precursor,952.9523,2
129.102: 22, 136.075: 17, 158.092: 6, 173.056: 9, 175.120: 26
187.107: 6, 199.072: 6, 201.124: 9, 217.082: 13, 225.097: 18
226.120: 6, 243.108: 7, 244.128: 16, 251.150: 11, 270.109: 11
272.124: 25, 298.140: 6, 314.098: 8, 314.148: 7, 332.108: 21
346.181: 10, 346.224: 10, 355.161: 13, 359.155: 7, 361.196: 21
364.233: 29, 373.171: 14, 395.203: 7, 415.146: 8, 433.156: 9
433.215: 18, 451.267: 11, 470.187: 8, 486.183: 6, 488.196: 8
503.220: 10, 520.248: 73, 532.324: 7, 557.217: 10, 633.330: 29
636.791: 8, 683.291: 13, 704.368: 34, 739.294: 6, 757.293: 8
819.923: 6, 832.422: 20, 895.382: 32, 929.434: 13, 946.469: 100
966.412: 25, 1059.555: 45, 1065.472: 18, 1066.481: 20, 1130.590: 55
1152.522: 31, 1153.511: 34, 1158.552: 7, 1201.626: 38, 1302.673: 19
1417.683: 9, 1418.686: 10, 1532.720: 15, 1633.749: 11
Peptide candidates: {"DGVTDDTAAINQAISSGNR": 0.99}
Molecular formula: C75H125N25O33; Mass error: +1.5 ppm; Matched intensity: 62%; Bonds covered: 16 of 18; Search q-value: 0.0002; Neutral mass: 1903.890 Da; Peptide ends: one end was not made by the enzyme
Fragment assignments:
y1-NH3	158.092
b2	173.056
y1	175.120
TD-H2O internal	199.072
VT internal	201.124
TD internal	217.082
NQ internal	243.108
a3	244.128
b3	272.124
TDD-H2O internal	314.098
NQA internal	314.148
TDD internal	332.108
y3	346.181
b4-H2O	355.161
DTAA internal	359.155
b4	373.171
TDDT internal	433.156
y4	433.215
b5-H2O	470.187
b5	488.196
y5-NH3	503.220
y5	520.248
y6	633.330
y7	704.368
b8-H2O	757.293
y8	832.422
y9-NH3	929.434
y9	946.469
y10	1059.555
y11	1130.590
y12	1201.626
y13	1302.673
y15	1532.720

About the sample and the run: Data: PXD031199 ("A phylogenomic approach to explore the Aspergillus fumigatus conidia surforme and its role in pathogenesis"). Proteins were subjected to digestion with trypsin. Mass spectrometer: Q Exactive HF.